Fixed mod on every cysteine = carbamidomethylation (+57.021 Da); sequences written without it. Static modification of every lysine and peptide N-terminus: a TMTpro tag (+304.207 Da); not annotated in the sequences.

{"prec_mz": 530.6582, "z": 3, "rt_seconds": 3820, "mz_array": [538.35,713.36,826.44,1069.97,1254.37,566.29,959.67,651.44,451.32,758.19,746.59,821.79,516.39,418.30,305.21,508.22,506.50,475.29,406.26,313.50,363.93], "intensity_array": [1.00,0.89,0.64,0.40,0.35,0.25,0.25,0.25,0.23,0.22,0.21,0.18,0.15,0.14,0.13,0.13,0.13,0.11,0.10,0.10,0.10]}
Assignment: TCFIILSK
Estimated probability: 99%
PTMs: only the fixed ones | Chemical formula: C61[13C]14H126N12[15N]4O18S | Error: +1.2 ppm | Bonds covered: 7 of 7 | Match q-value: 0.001 | Protein match: Exportin-T (XPOT, O43592) | Protein positions: 844-851 | Measured neutral mass: 1588.953 Da | Residues whose order the peaks leave open: none
Fragment ions: cleaved tag at 305.21; b1+ at 406.26; y1+ at 451.32; y2+ at 538.35; b2+ at 566.29; y3+ at 651.44; b3+ at 713.36; b4+ at 826.44

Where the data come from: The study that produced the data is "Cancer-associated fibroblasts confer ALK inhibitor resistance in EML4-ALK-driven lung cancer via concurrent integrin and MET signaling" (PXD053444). The sample was prepared from Homo sapiens. Sample details: run type: fraction series; extract: whole proteome (no phospho-enrichment); tmt channels: vehicle (DMSO) or ALK inhibitor (AL1), monoculture or coculture with fibroblasts, 4 replicates each; fraction: 05. Cleavage enzyme: trypsin. Recorded on Q Exactive.